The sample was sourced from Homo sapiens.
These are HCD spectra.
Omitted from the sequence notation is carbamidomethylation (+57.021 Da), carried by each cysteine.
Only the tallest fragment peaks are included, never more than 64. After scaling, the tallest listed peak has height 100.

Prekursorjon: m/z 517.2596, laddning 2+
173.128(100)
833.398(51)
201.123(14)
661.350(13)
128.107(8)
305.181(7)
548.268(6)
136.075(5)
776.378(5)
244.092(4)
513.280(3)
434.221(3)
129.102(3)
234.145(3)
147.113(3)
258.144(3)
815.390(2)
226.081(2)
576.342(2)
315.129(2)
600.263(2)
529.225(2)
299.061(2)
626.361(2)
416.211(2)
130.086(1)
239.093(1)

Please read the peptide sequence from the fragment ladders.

The precursor, m/z 517.2596 with charge state 2+, has neutral mass 1032.505 Da.

From a start of water plus a proton (19.018), the y ions read from the C-terminal end:
y1 147.113: +128.095 = K
y2 234.145: +87.032 = S
y3 305.181: +71.036 = A
y4 434.221: +129.040 = E
y5 548.268: +114.047 = N
y6 661.350: +113.082 = L/I
y7 776.378: +115.028 = D
y8 833.398: +57.020 = G
Last y -> MH+ (whole peptide): 200.11 = perhaps L/I + S, or T + V (order unknown)

Beginning at a proton (1.007), read the b ions from the N-terminus:
b2 201.123: +200.116 = perhaps L/I + S, or T + V (order unknown)
b3 258.144: +57.021 = G

Together the steps give {200.116}GDLNEASK, with each open stretch written as its mass. L = Leu or Ile.

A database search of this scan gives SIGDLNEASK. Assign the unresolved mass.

SI weighs 200.116, for the gap of 200.116.
The peptide's calculated mass is 1032.509 Da.

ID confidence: 99%
Peak identities: 129.10 y1-H2O, 130.09 y1-NH3, 147.11 y1, 173.13 a2, 201.12 b2, 226.08 internal NE-H2O, 234.15 y2, 244.09 internal NE, 258.14 b3, 305.18 y3, 315.13 internal NEA, 416.21 y4-H2O, 434.22 y4, 548.27 y5, 661.35 y6, 776.38 y7, 815.39 y8-H2O, 833.40 y8